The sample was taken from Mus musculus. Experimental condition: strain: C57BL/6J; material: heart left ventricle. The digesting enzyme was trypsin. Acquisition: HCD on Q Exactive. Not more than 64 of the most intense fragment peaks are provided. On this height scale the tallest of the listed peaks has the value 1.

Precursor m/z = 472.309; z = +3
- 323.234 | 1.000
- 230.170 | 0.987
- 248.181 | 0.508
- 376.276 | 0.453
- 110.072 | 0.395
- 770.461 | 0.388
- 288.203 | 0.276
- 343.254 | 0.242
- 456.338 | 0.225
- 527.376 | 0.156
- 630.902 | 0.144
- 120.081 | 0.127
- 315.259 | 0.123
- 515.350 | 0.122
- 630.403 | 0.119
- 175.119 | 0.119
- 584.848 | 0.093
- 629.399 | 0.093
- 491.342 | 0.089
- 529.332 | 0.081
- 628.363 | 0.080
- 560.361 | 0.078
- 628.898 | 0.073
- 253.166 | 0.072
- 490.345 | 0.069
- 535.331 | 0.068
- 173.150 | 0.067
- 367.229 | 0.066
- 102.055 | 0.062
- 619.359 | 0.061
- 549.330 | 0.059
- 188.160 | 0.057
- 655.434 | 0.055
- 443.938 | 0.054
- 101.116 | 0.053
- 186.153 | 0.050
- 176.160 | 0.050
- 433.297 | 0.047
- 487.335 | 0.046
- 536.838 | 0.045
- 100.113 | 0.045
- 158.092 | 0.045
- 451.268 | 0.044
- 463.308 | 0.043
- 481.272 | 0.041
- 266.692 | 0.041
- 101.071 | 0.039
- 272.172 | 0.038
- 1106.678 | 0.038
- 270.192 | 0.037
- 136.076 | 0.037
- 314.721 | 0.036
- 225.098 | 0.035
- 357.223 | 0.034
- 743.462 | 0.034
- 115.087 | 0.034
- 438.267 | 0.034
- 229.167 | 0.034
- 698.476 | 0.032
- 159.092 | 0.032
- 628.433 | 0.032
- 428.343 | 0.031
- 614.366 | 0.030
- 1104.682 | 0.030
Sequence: [TMT6plex]-LLAQDIRK[TMT6plex]
Reliability: almost certain, 99%
Formula: C58[13C]8H117N15[15N]2O16; Calculated monoisotopic mass: 1413.9073 Da; Explained intensity: 51%; Bond coverage: 7 of 7; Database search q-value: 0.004; Species: Mus musculus; Order not shown by the fragments: none
Annotated peaks: immonium Q 101.071, whole tag 230.170, y(2)++ 266.692, y(3)-NH3++ 314.721, a(1) 315.259, y(3)++ 323.234, b(1) 343.254, y(1) 376.276, a(2) 428.343, b(2) 456.338, y(2)-NH3 515.350, b(3) 527.376, y(7)++ 536.838, y(3)-NH3 628.433, b(4) 655.434, y(4)-NH3 743.462, b(5) 770.461